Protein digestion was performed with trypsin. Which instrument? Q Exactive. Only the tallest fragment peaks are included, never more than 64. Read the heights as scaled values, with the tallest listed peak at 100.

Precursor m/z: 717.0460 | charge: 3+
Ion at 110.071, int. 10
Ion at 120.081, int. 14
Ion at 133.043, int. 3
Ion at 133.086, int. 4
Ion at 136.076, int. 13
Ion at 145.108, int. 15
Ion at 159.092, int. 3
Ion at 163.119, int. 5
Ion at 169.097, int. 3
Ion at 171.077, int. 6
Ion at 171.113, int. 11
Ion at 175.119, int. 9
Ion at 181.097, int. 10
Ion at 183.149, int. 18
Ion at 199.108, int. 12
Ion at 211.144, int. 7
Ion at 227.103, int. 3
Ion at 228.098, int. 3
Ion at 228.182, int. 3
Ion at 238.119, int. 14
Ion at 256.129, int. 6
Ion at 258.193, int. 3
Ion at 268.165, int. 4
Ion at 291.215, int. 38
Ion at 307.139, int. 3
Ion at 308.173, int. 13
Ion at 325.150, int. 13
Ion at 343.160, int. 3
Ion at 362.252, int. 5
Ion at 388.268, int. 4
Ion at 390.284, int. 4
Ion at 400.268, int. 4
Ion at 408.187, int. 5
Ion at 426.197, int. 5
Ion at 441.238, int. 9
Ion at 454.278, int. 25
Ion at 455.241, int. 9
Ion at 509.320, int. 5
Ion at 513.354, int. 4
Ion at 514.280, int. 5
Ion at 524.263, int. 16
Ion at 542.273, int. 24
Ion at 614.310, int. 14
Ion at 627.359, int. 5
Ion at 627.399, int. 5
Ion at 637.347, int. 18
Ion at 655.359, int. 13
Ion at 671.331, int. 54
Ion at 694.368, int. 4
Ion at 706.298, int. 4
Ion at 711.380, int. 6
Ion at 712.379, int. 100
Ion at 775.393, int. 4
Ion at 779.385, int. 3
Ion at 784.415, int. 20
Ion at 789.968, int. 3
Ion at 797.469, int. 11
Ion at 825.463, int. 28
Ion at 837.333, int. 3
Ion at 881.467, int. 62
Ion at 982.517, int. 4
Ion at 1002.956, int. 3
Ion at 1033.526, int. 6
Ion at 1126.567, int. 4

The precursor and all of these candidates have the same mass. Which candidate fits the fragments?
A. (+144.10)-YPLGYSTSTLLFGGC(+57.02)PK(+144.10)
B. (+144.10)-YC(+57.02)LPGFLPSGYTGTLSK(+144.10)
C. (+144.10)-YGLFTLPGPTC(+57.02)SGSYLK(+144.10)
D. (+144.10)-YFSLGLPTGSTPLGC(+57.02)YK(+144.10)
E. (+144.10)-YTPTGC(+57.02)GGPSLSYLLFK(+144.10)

Answer: D

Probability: 99%
Assignments: 291.215 y1 +K(+144.10), 454.278 y2 +Y, 614.310 y3 +C(+57.02), 671.331 y4 +G, 784.415 y5 +L, 881.467 y6 +P, 441.238 y6++, 982.517 y7 +T, 1126.567 y9 +GS, 308.173 b1 +(+144.10)-Y, 455.241 b2 +F, 542.273 b3 +S, 655.359 b4 +L, 712.379 b5 +G, 825.463 b6 +L, 524.263 b3-H2O, 637.347 b4-H2O, 694.368 b5-H2O, 514.280 a3, 627.359 a4, 797.469 a6, 171.113 int. LG, 181.097 int. PT-H2O, 183.149 int. LP-CO, 199.108 int. PT, 211.144 int. LP, 238.119 int. PTG-H2O, 256.129 int. PTG, 268.165 int. GLP, 343.160 int. PTGS, 120.081 imm. F, 133.043 imm. C(cam), 136.076 imm. Y, 145.108 tag ion